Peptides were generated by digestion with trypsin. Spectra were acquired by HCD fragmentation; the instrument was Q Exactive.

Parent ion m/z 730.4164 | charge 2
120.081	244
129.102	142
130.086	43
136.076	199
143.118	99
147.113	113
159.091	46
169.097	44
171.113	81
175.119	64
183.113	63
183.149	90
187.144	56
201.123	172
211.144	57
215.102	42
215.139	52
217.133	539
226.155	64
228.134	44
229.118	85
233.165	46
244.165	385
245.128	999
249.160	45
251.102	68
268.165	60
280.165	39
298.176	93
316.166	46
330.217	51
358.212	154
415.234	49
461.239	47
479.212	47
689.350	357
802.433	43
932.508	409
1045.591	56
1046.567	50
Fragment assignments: 147.113 is y1 +K, 244.165 is y2 +P, 932.508 is y8, 1045.591 is y9 +I, 171.113 is b2 +VA, 268.165 is b3 +P, 415.234 is b4 +F, 129.102 is y1-H2O, 130.086 is y1-NH3, 226.155 is y2-H2O, 143.118 is a2, 280.165 is int. PLS-H2O, 298.176 is int. PLS, 316.166 is int. APF, 358.212 is int. PFI, 461.239 is int. PLSY, 479.212 is int. SYLD, 689.350 is int. PLSYLD, 120.081 is Imm-F, 136.076 is Imm-Y
Top hit: VAPFIPLSYLDPK
Assignment confidence: 99%
Mods: none | Theoretical neutral mass: 1458.8123 Da | Error: +4.1 ppm | Intensity explained: 51% | Backbone bonds with an ion: 6 of 12 | Neutral mass: 1458.818 Da